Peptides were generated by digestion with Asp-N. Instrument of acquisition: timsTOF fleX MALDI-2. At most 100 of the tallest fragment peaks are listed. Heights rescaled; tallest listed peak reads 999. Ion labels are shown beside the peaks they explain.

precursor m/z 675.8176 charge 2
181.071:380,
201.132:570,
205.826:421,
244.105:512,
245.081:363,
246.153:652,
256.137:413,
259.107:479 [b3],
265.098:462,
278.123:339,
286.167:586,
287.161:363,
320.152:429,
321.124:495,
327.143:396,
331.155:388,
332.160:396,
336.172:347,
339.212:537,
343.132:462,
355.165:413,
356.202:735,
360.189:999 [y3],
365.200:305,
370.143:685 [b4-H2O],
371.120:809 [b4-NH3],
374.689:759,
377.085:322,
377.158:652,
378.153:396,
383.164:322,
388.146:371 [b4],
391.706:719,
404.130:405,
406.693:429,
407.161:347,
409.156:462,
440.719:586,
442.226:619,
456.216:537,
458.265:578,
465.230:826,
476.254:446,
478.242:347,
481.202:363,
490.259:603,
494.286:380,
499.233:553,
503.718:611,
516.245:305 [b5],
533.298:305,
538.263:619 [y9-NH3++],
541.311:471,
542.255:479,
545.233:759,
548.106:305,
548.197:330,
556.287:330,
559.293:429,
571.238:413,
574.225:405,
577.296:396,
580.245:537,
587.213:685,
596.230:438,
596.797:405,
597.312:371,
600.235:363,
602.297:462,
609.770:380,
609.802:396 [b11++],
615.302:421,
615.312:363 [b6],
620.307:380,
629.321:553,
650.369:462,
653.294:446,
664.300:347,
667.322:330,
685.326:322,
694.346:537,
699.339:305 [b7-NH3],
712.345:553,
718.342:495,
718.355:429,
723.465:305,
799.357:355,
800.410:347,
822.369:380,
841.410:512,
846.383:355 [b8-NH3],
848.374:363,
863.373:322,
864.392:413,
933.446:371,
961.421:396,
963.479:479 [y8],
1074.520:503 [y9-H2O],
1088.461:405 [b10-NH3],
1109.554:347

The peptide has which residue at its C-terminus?
N = asparagine.

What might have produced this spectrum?
SGNEKVTM(+15.99)QNLN (confidence 90%)

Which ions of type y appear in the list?
y3 and y8.